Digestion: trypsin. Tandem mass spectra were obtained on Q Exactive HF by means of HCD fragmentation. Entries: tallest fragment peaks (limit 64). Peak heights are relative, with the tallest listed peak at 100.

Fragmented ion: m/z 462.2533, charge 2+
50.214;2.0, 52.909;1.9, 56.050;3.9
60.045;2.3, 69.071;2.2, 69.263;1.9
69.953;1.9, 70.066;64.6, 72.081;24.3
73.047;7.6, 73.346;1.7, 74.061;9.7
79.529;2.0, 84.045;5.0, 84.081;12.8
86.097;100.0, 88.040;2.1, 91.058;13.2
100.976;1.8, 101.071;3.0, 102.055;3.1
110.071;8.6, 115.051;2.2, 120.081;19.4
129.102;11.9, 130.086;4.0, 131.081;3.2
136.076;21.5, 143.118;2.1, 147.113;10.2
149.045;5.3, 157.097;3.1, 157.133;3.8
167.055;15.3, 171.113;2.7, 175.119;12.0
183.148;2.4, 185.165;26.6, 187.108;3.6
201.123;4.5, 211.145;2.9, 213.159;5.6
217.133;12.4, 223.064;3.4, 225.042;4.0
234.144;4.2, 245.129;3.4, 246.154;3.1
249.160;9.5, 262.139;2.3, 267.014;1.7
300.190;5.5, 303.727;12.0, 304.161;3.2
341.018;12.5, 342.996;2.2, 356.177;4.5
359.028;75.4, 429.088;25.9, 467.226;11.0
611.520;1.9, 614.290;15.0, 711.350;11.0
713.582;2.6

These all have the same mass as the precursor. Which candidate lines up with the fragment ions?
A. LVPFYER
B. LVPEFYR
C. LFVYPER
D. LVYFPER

Candidate A: LVPFYER.

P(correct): 0.95
Peak identities:
70.066	imm. P
72.081	imm. V
84.045	imm. E-H2O
86.097	imm. L/I
102.055	imm. E
120.081	imm. F
136.076	imm. Y
175.119	y1
185.165	a2
213.159	b2
217.133	PF-CO internal
245.129	PF internal
304.161	y2
356.177	y5 2+
467.226	y3
614.290	y4
711.350	y5